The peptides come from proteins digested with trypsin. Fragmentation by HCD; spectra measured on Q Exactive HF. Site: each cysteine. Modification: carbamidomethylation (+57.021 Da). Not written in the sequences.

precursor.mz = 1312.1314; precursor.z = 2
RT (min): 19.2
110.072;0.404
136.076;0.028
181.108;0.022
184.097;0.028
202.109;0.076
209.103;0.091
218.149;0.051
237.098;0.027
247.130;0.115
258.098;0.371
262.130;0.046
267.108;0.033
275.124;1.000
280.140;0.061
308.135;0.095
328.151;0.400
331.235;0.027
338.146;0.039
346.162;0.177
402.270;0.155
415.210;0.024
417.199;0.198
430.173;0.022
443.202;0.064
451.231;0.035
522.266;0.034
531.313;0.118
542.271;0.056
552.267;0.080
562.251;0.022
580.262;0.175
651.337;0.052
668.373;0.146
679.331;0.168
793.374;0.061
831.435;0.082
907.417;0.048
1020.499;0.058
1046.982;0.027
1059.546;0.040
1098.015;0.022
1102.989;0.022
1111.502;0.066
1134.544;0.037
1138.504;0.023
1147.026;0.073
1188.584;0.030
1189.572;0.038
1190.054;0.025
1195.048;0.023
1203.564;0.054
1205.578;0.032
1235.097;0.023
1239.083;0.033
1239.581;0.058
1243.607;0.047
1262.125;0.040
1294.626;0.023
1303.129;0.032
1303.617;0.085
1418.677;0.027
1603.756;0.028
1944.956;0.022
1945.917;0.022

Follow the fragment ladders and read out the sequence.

The precursor sits at m/z 1312.1314 with charge 2+, so the neutral mass is 2622.248 Da.

y ladder, read from the C-terminal end, beginning with water plus a proton (19.018):
y2 218.149: +199.131 = possibly A + K
y3 331.235: +113.086 = L/I
y4 402.270: +71.035 = A
y5 531.313: +129.043 = E
y6 668.373: +137.060 = H
y7 831.435: +163.062 = Y
y 1059.546: +228.111 = possibly D + L/I, or E + V, or M + P
y 1188.584: +129.038 = E
y 1418.677: +230.093 = possibly E + T, or M + V
y 1603.756: +185.079 = possibly A + N, or G + Q
How far from the last y ion to MH+? 1019.50 = unidentified residues

Series: b; read from: N-terminus; start: a proton (1.007):
b2 275.124: +274.117 = possibly H + H
b3 346.162: +71.038 = A
b4 417.199: +71.037 = A
b5 580.262: +163.063 = Y
b6 679.331: +99.069 = V
b7 793.374: +114.043 = N
b8 907.417: +114.043 = N
b9 1020.499: +113.082 = L/I
b10 1134.544: +114.045 = N
b11 1205.578: +71.034 = A

That gives [gap 274.117]AAYVNNLNA[gap 230.093]E[gap 228.111]YHEAL[gap 199.131]; these steps do not settle the rest. L stands for leucine or isoleucine, which have the same mass.

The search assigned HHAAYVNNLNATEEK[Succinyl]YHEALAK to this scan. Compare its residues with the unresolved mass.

HH weighs 274.118, for the gap of 274.117.
TE weighs 230.090, for the gap of 230.093.
K[Succinyl] weighs 228.111, for the gap of 228.111.
AK weighs 199.132, for the gap of 199.131.
Whole peptide: calculated 2622.246 Da, measured 2622.248.

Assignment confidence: 0.99
Annotated peaks: 110.072 is Imm-H, 136.076 is Imm-Y, 181.108 is int(HA-CO), 209.103 is int(HA), 218.149 is y2, 247.130 is a2, 267.108 is int(HE), 275.124 is b2, 280.140 is int(HAA), 328.151 is b3-H2O, 331.235 is y3, 338.146 is int(HEA), 346.162 is b3, 402.270 is y4, 417.199 is b4, 430.173 is int(YHE), 443.202 is int(HAAY), 451.231 is int(HEAL), 531.313 is y5, 552.267 is a5, 562.251 is b5-H2O, 580.262 is b5, 651.337 is a6, 668.373 is y6, 679.331 is b6, 793.374 is b7, 831.435 is y7, 907.417 is b8, 1020.499 is b9, 1046.982 is b17++, 1059.546 is y8, 1102.989 is b18-NH3++, 1111.502 is b18++, 1134.544 is b10, 1138.504 is b19-NH3++, 1147.026 is b19++, 1188.584 is y9, 1195.048 is b20-NH3++, 1203.564 is b20++, 1205.578 is b11, 1235.097 is y21-NH3++, 1239.083 is b21++, 1239.581 is b21++ 13C, 1243.607 is y21++, 1303.129 is p-H2O++, 1303.617 is p-NH3++, 1418.677 is y11, 1603.756 is y13